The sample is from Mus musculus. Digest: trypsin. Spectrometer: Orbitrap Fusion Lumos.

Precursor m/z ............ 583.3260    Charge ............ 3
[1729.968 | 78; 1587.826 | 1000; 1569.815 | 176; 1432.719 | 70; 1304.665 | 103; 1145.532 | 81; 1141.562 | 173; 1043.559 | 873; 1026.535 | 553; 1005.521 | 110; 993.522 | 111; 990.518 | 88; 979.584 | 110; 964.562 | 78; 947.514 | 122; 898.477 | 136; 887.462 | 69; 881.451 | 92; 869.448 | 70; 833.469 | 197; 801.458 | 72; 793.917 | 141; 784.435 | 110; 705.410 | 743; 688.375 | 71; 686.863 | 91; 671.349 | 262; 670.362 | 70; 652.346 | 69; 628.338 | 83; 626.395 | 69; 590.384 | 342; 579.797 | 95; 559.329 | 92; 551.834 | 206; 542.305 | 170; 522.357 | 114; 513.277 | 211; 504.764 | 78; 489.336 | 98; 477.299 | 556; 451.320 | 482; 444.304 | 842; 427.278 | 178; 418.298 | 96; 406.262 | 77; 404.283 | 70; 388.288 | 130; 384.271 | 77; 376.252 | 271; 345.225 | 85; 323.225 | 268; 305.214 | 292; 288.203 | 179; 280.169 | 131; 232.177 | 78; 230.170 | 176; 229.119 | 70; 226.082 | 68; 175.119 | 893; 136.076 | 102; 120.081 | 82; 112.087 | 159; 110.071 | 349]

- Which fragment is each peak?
  112.087: immonium R-NH3; 175.119: y1; 229.119: int. ID; 280.169: y4^2; 305.214: tag ion; 376.252: b1; 427.278: y3-NH3; 444.304: y3; 477.299: b2; 513.277: y8-H2O^2; 542.305: y4-NH3; 559.329: y4; 579.797: y9^2; 590.384: b3; 670.362: y5-H2O; 671.349: y5-NH3; 686.863: y11^2; 688.375: y5; 705.410: b4; 784.435: y6-NH3; 801.458: y6; 833.469: b5; 898.477: y7-NH3; 947.514: b6; 1026.535: y8-NH3; 1043.559: y8; 1141.562: y9-NH3; 1304.665: b9

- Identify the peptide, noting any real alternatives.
  (tmtpro)-ATIDQNLEDLRR
ID confidence: near certain
Other contenders: none

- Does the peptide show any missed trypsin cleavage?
  1, C-terminal to R11.

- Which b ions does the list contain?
  b1, b2, b3, b4, b5, b6 and b9.